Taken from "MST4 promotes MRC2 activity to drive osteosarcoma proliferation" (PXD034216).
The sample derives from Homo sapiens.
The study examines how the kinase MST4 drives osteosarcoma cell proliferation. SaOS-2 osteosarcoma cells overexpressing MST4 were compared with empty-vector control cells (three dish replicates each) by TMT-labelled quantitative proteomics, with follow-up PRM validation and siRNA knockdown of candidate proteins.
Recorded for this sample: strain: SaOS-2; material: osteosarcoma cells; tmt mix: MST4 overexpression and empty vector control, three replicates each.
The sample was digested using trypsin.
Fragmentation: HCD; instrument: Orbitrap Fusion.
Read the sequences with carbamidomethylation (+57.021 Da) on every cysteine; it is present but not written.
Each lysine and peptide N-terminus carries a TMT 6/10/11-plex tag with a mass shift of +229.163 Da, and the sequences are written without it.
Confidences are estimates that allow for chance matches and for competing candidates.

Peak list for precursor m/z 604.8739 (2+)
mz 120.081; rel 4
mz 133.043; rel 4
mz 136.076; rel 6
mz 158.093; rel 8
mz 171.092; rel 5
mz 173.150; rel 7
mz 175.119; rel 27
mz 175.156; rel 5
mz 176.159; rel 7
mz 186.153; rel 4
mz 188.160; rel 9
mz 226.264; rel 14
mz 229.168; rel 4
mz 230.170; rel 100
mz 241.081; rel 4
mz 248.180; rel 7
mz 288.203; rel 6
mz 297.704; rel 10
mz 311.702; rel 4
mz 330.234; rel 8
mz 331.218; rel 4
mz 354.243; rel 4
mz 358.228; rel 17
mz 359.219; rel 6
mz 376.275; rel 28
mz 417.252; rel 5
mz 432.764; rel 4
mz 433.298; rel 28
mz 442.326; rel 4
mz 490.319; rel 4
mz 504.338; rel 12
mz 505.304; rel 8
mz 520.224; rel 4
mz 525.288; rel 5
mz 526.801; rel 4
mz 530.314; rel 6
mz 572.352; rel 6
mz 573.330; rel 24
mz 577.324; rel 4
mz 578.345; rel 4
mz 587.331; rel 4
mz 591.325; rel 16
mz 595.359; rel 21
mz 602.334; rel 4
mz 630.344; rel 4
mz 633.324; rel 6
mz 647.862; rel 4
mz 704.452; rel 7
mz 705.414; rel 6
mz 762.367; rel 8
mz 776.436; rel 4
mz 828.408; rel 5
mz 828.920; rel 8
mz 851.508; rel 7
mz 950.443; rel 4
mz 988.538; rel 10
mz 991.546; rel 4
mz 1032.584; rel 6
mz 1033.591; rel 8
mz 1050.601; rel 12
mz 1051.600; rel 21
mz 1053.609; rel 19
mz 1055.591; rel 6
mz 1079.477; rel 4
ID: QFTVAGK
Estimated confidence: 0.95
Could also be: none close
Mods: only the fixed ones
Elemental formula: C50[13C]8H95N11[15N]2O14
Calculated mass: 1207.7331 Da
Cleavages seen: 5 of 6
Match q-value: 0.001
Species: Homo sapiens
Residues whose order the peaks leave open: T3-V4
Fragment annotation: imm(F) = 120.081, tag ion = 230.170, a1 = 330.234, b1 = 358.228, y1 = 376.275, y6-H2O 2+ = 417.252, y2 = 433.298, y3 = 504.338, b2 = 505.304, a3 = 578.345, y5 = 704.452, b4 = 705.414, b5 = 776.436, y6 = 851.508